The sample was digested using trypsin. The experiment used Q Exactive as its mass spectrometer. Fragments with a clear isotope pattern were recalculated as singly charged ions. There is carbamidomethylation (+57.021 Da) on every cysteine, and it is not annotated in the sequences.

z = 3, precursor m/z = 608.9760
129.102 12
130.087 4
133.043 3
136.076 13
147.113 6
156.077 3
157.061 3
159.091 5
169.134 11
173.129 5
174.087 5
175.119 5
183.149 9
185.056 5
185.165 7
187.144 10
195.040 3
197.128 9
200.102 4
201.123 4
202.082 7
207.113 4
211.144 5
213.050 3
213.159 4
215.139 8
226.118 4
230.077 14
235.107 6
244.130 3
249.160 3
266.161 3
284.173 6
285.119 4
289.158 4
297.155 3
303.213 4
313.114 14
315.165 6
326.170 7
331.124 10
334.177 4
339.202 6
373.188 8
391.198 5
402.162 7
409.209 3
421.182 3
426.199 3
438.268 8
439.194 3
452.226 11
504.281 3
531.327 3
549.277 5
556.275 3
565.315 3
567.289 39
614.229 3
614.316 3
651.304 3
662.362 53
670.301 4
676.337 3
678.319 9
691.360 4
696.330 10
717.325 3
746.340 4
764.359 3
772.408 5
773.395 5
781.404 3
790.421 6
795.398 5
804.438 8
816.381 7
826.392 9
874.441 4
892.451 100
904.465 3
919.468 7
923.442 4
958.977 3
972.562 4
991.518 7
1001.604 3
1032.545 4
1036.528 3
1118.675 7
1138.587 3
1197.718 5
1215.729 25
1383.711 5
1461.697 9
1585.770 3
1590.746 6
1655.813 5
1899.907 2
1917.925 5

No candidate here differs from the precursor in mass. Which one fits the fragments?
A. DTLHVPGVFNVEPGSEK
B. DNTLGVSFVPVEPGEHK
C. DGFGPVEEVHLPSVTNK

B

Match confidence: firm, 99%
Annotation:
y1-H2O	129.102
y1-NH3	130.087
y1	147.113
a2	202.082
y3++	207.113
b2-NH3	213.050
internal GVS-H2O	226.118
b2	230.077
internal GVS	244.130
y2-H2O	266.161
y2	284.173
b3-H2O	313.114
internal PVE	326.170
b3	331.124
internal VSF	334.177
internal GVSF	391.198
internal PGEH	421.182
b4-H2O	426.199
y4-H2O	452.226
y5-H2O	549.277
y5	567.289
b7-NH3	670.301
y6-H2O	678.319
y13++	691.360
y6	696.330
y7	795.398
b8-H2O	816.381
y8-H2O	874.441
y8	892.451
y9	991.518
y10	1138.587